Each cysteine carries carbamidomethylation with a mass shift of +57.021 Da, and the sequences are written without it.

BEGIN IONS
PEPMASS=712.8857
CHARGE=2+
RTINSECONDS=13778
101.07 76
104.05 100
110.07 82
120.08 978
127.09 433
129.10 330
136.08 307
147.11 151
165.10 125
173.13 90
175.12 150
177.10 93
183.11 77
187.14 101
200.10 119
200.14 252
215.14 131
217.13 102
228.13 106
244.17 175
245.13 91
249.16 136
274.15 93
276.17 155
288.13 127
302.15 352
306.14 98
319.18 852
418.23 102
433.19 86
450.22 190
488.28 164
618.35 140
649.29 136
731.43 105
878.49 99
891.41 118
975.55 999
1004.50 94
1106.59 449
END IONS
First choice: (carb)-FKMPFLSISSPK [99%]
Modifications: carbamylation on the N-terminus; Molecular formula: C67H105N15O17S; Monoisotopic mass: 1423.7534 Da; Mass error: +2.4 ppm; Matched intensity: 64%; Bonds covered: 8 of 11; Source protein: Neuroblast differentiation-associated protein AHNAK (AHNAK, Q09666); Order not fixed by the main ion series: F1-K2, S7-I8
Matched peaks: 147.11 -> y1 +K, 244.17 -> y2 +P, 418.23 -> y4 +SS, 618.35 -> y6 +SI, 731.43 -> y7 +L, 878.49 -> y8 +F, 975.55 -> y9 +P, 488.28 -> y9 2+, 1106.59 -> y10 +M, 319.18 -> b2 +(carb)-FK, 450.22 -> b3 +M, 129.10 -> y1-H2O, 302.15 -> b2-NH3, 433.19 -> b3-NH3, 217.13 -> PF-CO internal, 245.13 -> PF internal, 104.05 -> imm M, 120.08 -> imm F

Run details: The sample was obtained from Homo sapiens. Sample conditions: strain: LoVo. Digestion was done with trypsin. Tandem mass spectra were obtained by HCD.